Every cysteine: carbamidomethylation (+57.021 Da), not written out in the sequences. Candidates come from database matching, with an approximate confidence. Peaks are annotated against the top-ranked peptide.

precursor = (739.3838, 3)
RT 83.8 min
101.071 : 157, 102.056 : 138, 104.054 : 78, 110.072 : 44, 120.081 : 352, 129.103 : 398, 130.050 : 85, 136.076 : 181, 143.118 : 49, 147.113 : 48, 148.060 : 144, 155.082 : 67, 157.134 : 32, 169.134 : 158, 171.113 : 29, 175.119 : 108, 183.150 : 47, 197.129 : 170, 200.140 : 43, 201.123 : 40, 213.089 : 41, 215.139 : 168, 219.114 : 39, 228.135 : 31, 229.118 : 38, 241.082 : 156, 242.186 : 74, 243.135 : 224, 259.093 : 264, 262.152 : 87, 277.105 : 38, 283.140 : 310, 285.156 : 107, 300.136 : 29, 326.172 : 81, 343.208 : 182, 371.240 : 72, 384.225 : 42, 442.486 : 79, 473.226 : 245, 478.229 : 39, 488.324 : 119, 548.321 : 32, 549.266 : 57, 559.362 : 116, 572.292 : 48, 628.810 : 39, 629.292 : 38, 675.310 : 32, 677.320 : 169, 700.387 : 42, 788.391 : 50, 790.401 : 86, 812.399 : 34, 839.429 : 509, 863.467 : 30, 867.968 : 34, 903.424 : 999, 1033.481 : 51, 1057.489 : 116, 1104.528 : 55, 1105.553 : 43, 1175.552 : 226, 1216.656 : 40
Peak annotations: 148.060 is y1, 277.105 is y2, 473.226 is y4, 572.292 is y5, 700.387 is y6, 1216.656 is y11, 675.310 is b5, 788.391 is b6, 903.424 is b7, 1057.489 is b9, 628.810 is b11^2, 130.050 is y1-H2O, 259.093 is y2-H2O, 197.129 is b2-CH4SO, 839.429 is b7-CH4SO, 863.467 is b15-H2O^2, 283.140 is int(PGQ), 326.172 is int(IDP), 488.324 is int(FIKV), 101.071 is immonium Q, 102.056 is immonium E, 104.054 is immonium M, 120.081 is immonium F
Best hit: M(ox)IREEIDPGQAFIKVPVEE (near certain)
Calculated monoisotopic mass: 2215.1195 Da
Error: +4.6 ppm
Explained intensity: 53%
Observed mass: 2215.130 Da

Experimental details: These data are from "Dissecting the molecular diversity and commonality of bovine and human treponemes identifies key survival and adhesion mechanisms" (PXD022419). Sample details: organism: Treponema sp. T19; material: cell pellet. Protease used: trypsin. MS used: Q Exactive.